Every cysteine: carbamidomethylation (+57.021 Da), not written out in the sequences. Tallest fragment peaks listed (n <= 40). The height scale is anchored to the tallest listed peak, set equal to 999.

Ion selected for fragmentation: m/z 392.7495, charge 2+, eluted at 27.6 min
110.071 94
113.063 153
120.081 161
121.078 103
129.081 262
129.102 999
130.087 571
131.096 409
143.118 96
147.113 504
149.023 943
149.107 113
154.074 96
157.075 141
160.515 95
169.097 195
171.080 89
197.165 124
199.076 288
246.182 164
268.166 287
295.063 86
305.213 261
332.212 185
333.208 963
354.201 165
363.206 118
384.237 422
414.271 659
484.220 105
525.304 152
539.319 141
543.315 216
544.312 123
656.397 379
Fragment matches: {"147.113": "y1 +K", "246.182": "y2 +V", "414.271": "y4 +PA", "543.315": "y5 +E", "656.397": "y6 +L", "539.319": "b5", "129.102": "y1-H2O", "130.087": "y1-NH3", "525.304": "y5-H2O", "354.201": "b3-NH3", "384.237": "p-NH3++", "268.166": "int. PAV"}
Candidate peptides:
1. KLEPAVK (0.99)
Calculated mass: 783.4854 Da | Precursor error: -1.3 ppm | Intensity explained: 47% | Bond coverage: 5 of 6 | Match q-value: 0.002 | Protein: 20 kDa chaperonin, chloroplastic (LOC112272813, A0A2K1IX56) | Protein's organism: Physcomitrium patens | Neutral mass: 783.484 Da

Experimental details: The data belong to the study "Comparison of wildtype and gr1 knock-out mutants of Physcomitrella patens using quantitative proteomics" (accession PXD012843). The sample derives from Physcomitrium patens. Sample details: material: protonema; treatment: low light; mixed genotypes: wild type background (plastid roGFP2 sensor line) and gr1 knockout. Protease for the digest: trypsin. Run on Q Exactive, fragmented with HCD.